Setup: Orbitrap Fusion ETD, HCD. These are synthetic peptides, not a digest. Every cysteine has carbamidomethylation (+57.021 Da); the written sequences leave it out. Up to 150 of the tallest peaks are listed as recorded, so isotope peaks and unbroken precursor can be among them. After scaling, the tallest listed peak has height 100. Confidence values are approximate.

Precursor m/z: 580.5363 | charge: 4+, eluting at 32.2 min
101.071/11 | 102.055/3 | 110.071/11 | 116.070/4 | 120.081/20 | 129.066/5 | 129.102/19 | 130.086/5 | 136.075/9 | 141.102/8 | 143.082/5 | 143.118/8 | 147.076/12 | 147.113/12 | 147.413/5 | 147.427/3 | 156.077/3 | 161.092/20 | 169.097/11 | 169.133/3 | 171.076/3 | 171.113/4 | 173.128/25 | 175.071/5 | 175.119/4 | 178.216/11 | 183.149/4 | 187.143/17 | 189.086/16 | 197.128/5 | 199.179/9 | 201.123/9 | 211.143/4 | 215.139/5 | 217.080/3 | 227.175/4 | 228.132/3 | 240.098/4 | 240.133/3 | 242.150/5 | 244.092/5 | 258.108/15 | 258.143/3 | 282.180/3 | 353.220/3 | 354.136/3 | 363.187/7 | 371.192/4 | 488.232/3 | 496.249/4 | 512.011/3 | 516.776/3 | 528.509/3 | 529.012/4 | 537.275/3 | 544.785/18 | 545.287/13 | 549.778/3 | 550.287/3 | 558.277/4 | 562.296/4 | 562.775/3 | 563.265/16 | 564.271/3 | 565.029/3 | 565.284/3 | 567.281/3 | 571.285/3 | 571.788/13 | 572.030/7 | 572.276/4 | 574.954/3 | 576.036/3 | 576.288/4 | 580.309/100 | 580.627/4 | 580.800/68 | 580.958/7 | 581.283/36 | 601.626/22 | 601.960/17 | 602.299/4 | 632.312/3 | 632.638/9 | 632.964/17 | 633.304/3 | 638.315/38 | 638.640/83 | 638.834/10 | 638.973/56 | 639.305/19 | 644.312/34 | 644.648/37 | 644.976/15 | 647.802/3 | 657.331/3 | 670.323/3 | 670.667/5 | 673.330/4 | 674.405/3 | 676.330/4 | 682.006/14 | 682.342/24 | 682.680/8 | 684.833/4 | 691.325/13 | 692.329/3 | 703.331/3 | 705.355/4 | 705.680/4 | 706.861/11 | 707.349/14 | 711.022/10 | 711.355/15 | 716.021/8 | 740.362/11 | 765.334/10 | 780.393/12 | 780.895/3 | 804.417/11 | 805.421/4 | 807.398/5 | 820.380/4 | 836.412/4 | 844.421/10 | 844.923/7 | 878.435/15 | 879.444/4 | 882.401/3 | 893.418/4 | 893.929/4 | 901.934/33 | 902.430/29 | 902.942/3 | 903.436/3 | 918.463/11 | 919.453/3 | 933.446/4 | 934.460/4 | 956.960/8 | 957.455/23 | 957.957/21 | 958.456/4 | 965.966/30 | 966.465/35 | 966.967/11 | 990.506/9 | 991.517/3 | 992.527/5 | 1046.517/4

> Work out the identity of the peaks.
147.113,y(1) +K
363.187,y(3) +SE
563.265,y(5) +AE
691.325,y(6) +Q
804.417,y(7) +L
706.861,y(13)++
780.393,y(14)++ +F
844.421,y(15)++ +Q
901.934,y(16)++ +D
601.626,y(16)+++
965.966,y(17)++ +Q
644.312,y(17)+++
175.071,b(2) +SS
129.102,y(1)-H2O
130.086,y(1)-NH3
258.143,y(2)-H2O
550.287,y(10)-H2O++
893.418,y(16)-NH3++
956.960,y(17)-H2O++
957.455,y(17)-NH3++
258.108,b(3)-H2O
371.192,b(4)-H2O
147.076,a(2)
576.036,parent-H2O++++
101.071,Imm-Q
102.055,Imm-E
110.071,Imm-H
120.081,Imm-F
564.271,y(5) iso1
576.288,parent-H2O++++ iso1
601.960,y(16)+++ iso1
602.299,y(16)+++ iso2
644.648,y(17)+++ iso1
644.976,y(17)+++ iso2
692.329,y(6) iso1
780.895,y(14)++ iso1
805.421,y(7) iso1
844.923,y(15)++ iso1
893.929,y(16)-NH3++ iso1
902.430,y(16)++ iso1
902.942,y(16)++ iso2
903.436,y(16)++ iso3
957.957,y(17)-NH3++ iso1
958.456,y(17)-NH3++ iso2
966.465,y(17)++ iso1
966.967,y(17)++ iso2

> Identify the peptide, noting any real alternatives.
SSTIQDQFHSAAKNLQAESEK
Match confidence: 0.99
Alternative assignments: none in contention

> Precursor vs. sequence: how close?
Using the theoretical m/z of 580.5357, one obtains an error of +1.0 ppm.

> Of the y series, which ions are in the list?
y1, y3, y5, y6, y7, y13, y14, y15, y16 and y17.